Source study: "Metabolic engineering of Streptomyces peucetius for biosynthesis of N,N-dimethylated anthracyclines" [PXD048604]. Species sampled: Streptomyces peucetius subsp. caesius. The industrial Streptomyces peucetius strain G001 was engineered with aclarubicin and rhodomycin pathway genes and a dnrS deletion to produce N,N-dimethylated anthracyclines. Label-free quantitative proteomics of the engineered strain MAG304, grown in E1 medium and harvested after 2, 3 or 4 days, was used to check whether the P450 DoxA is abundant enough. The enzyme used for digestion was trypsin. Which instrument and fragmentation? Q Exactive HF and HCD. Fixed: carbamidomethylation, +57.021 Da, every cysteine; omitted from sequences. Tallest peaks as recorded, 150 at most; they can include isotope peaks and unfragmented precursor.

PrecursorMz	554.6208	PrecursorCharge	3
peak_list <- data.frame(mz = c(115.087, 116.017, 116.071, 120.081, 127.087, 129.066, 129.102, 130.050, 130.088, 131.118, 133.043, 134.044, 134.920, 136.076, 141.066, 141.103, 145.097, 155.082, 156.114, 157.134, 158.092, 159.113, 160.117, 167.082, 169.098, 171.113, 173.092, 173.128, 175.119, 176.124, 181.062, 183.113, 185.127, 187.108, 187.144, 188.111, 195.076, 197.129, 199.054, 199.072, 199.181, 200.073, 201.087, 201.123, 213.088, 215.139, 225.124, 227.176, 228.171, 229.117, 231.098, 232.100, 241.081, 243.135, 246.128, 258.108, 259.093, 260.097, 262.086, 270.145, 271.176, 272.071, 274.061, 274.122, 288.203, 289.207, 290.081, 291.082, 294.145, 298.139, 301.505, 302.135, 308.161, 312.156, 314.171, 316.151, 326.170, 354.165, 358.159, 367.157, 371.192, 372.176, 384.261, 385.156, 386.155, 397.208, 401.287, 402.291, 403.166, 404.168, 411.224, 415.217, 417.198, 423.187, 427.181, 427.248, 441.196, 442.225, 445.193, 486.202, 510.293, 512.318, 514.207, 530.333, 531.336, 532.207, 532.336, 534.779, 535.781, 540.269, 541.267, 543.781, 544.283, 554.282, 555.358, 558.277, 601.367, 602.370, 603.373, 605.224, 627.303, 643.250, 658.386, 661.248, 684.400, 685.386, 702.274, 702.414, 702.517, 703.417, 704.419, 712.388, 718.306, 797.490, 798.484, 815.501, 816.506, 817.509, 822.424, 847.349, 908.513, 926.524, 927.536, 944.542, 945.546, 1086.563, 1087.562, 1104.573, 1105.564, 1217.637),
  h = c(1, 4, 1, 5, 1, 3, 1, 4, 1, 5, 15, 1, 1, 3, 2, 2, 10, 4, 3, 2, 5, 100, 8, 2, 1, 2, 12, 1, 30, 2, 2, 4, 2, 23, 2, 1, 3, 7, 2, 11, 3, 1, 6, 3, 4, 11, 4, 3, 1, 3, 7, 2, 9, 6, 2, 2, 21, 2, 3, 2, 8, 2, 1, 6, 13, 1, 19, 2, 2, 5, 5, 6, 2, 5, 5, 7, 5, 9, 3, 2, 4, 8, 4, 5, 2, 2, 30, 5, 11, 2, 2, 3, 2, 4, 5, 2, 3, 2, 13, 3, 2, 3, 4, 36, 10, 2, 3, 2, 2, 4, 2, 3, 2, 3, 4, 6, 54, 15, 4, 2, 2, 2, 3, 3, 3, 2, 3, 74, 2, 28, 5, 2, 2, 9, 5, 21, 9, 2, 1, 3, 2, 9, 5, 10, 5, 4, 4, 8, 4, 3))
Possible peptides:
* SVEELCELTAELLR (secure)
Mods: only the fixed ones; Chemical formula: C70H120N18O26S; Intensity explained: 82%; Cleavages seen: 12 of 13; Measured neutral mass: 1660.841 Da; Order not shown by the fragments: S1-V2
Fragment assignments: [(159.113, "a2"), (702.414, "y6"), (601.367, "y5"), (530.333, "y4"), (175.119, "y1"), (401.287, "y3"), (703.417, "y6 M+1"), (187.108, "b2"), (259.093, "EE internal"), (815.501, "y7"), (290.081, "CE internal"), (133.043, "imm(C(cam))"), (602.370, "y5 M+1"), (288.203, "y2"), (445.193, "b4"), (173.092, "TA internal"), (403.166, "ELC internal"), (215.139, "LT internal"), (944.542, "y8"), (145.097, "TA-CO internal"), (531.336, "y4 M+1"), (926.524, "y8-H2O"), (797.490, "y7-H2O"), (241.081, "EE-H2O internal"), (354.165, "EEL-H2O internal"), (816.506, "y7 M+1"), (271.176, "y2-NH3"), (1104.573, "y9"), (160.117, "a2 M+1"), (372.176, "EEL internal"), (316.151, "b3"), (231.098, "EE-CO internal"), (197.129, "LT-H2O internal"), (201.087, "AE internal"), (243.135, "EL internal"), (302.135, "TAE internal"), (274.122, "LC internal"), (558.277, "b5"), (427.181, "b4-H2O"), (402.291, "y3 M+1"), (704.419, "y6 M+2"), (314.171, "AEL internal"), (385.156, "ELC-H2O internal"), (945.546, "y8 M+1"), (158.092, "y1-NH3"), (298.139, "b3-H2O"), (225.124, "EL-H2O internal"), (540.269, "b5-H2O"), (1086.563, "y9-H2O"), (155.082, "TA-H2O internal"), (1087.562, "y9-H2O M+1"), (384.261, "y3-NH3"), (603.373, "y5 M+2"), (262.086, "CE-CO internal"), (199.181, "LL-CO internal"), (227.176, "LL internal"), (229.117, "VE internal"), (512.318, "y4-H2O"), (201.123, "VE-CO internal"), (415.217, "ELTA internal"), (358.159, "VEE internal"), (543.781, "y9-H2O^2"), (684.400, "y6-H2O"), (847.349, "b7"), (532.336, "y4 M+2"), (187.144, "LT-CO internal"), (532.207, "EELC internal"), (718.306, "b6"), (544.283, "y9-H2O^2 M+1"), (291.082, "CE internal M+1"), (817.509, "y7 M+2"), (260.097, "EE internal M+1"), (232.100, "EE-CO internal M+1"), (541.267, "b5-H2O M+1"), (272.071, "CE-H2O internal"), (685.386, "y6-NH3"), (404.168, "ELC internal M+1"), (176.124, "y1 M+1"), (417.198, "a4"), (246.128, "LC-CO internal"), (188.111, "b2 M+1"), (289.207, "y2 M+1"), (169.098, "b2-H2O")]